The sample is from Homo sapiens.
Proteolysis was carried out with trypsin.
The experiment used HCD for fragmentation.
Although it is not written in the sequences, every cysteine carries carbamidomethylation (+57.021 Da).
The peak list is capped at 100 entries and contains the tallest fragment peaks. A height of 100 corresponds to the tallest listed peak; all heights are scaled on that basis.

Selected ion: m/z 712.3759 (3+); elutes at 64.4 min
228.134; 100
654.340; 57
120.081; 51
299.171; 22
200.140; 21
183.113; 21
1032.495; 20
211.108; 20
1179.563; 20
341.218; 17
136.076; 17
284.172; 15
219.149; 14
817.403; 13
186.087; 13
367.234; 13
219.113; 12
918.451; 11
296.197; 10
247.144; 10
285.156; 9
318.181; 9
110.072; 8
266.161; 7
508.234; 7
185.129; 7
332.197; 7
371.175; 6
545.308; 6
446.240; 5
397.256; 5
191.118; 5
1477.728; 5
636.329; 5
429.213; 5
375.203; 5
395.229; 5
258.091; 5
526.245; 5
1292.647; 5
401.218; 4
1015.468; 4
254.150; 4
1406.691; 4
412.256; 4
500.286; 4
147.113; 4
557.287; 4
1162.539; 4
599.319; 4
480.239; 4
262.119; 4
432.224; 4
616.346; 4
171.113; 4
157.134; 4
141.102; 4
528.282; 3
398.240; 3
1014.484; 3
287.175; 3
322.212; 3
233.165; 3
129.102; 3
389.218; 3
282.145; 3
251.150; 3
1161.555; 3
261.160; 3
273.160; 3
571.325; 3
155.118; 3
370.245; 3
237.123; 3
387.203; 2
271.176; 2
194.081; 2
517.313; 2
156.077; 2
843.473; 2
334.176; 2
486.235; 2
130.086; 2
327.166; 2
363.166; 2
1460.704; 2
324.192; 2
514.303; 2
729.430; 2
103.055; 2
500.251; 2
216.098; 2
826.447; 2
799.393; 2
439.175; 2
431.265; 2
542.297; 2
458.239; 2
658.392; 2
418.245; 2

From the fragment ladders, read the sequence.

The uncharged mass of the precursor at m/z 712.3759 (3+) is 2134.106 Da.

Reading from the C-terminal end, the y series starts at water plus a proton (19.018):
y1 147.113: +128.095 = K
y2 284.172: +137.059 = H
y3 397.256: +113.084 = L/I
y4 557.287: +160.031 = C(+57.02)
y5 654.340: +97.053 = P
y6 817.403: +163.063 = Y
y7 918.451: +101.048 = T
y8 1032.495: +114.044 = N
y9 1179.563: +147.068 = F
y10 1292.647: +113.084 = L/I
y11 1406.691: +114.044 = N
y12 1477.728: +71.037 = A
Gap from the last y ion to MH+: 657.39 = a stretch that the mass alone does not identify

b series | from N-terminus | start H+ (1.007):
b2 228.134: +227.127 = a gap (could be A + R, or L/I + N, or Q + V, in either order)
b3 341.218: +113.084 = L/I
b4 412.256: +71.038 = A
b6 658.392: +246.136 = a gap (could be F + V, in either order)
b7 729.430: +71.038 = A
b8 843.473: +114.043 = N

Combined: {227.127}LA{246.136}ANLFNTYPCLHK. These steps give only the mass of each gap. Read L as L or I.

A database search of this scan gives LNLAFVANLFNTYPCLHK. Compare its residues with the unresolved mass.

LN accounts for the 227.127 gap (calc. 227.127).
FV accounts for the 246.136 gap (calc. 246.137).
The whole peptide comes to 2134.103 Da, against 2134.106 measured.

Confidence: secure
Ion assignments: imm. H 110.07; imm. F 120.08; y1-18 129.10; y1-17 130.09; imm. Y 136.08; y1 147.11; int LA-28 157.13; int VA 171.11; int LA 185.13; int AN 186.09; int AF-28 191.12; a2 200.14; b2-17 211.11; int NT 216.10; int AF 219.11; int FV-28 219.15; b2 228.13; int LF-28 233.17; int FV 247.14; int LH 251.15; int PC 258.09; int LF 261.16; int FN 262.12; y2-18 266.16; y2 284.17; int VAN 285.16; int NLA 299.17; int AFV 318.18; b3-17 324.19; int LAF 332.20; b3 341.22; int FNT 363.17; int PCL 371.18; int NLF 375.20; int AFVA 389.22; b4-17 395.23; y3 397.26; int VANL 398.24; b4 412.26; int LAFV 431.27; int FVAN 432.22; int NLAF 446.24; y8-17^2 508.23; b5-17 542.30; y4 557.29; y5 654.34; b6 658.39; b7 729.43; y6 817.40; b8-17 826.45; b8 843.47; y7 918.45; y8-18 1014.48; y8-17 1015.47; y8 1032.50; y9-18 1161.56; y9-17 1162.54; y9 1179.56; y10 1292.65; y11 1406.69; y12-17 1460.70; y12 1477.73